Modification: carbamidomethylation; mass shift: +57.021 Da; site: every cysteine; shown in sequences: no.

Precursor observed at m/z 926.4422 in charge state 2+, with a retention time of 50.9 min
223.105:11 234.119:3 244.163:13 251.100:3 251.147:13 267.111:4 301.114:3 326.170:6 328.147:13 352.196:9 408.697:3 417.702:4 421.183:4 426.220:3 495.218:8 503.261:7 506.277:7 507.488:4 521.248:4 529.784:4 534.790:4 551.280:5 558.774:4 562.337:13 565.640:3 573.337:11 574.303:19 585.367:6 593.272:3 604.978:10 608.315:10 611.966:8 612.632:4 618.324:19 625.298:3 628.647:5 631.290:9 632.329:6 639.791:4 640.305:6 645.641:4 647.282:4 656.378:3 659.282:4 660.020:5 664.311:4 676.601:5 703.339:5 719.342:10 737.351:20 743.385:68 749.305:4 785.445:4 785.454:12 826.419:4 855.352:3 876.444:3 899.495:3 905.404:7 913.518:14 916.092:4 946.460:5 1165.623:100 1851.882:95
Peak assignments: 244.16 y(2) +PK, 503.26 y(4) +VC, 574.30 y(5) +A, 703.34 y(6) +E, 905.40 y(8) +DS, 495.22 b(4), 608.32 b(5) +I, 737.35 b(6) +E, 639.79 b(11)(2+), 719.34 b(6)-H2O, 1851.88 prec
Call: EEVHIEPLDSEAVCPK (99%)
Error: -1.2 ppm
Explained intensity: 30%
Protein: Transcription factor S (CPM_0328, A0A1N5SU68)

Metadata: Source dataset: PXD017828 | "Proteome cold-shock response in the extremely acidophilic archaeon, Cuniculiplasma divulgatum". Sample from Cuniculiplasma divulgatum. Recorded for this sample: strain: S5 (JCM 30642T); material: cells; medium: modified DSMZ medium 88. The protease used was trypsin.